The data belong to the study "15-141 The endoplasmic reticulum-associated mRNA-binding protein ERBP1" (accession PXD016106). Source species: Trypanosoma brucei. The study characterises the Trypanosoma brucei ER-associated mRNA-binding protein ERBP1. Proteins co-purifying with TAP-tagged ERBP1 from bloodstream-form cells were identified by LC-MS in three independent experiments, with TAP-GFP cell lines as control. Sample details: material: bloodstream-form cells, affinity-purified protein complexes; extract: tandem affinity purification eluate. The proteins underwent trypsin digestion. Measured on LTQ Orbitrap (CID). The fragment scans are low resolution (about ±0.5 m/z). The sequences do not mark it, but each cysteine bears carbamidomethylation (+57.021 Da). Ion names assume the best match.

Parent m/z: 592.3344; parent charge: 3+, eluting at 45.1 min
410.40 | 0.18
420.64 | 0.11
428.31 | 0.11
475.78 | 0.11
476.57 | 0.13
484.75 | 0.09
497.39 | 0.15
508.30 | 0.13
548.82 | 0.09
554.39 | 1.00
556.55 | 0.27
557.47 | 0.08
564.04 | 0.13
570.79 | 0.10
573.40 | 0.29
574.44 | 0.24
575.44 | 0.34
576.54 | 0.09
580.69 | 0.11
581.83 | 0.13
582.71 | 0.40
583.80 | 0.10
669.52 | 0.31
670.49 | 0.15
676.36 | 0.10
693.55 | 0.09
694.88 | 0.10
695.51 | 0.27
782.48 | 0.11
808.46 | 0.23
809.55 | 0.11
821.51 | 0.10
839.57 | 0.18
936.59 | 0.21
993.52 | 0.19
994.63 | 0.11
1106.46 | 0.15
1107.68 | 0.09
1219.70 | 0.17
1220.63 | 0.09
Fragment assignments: y4-H2O 410.40 | y8++ 420.64 | y4 428.31 | y9++ 484.75 | b8++ 497.39 | y5 556.55 | y5 13C 557.47 | y6 669.52 | y6 13C 670.49 | b5 695.51 | y7 782.48 | b6 808.46 | b6 13C 809.55 | y8 839.57 | b7 936.59 | b8 993.52 | b8 13C 994.63 | b9 1106.46 | b10 1219.70 | b10 13C 1220.63
Peptide call: DREYMLQGLIKPAIK, probability 99%
Mods: none
Molecular formula: C80H135N21O22S
Calculated mass: 1773.9811 Da
Precursor error: +0.1 ppm
Matched intensity: 46%
Cleavages seen: 7 of 14
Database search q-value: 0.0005
Source protein: Uncharacterized protein (Tb10.61.3130, Q388M0)
Observed mass: 1773.981 Da
Residues the ladder does not order: D1-M5, P12-K15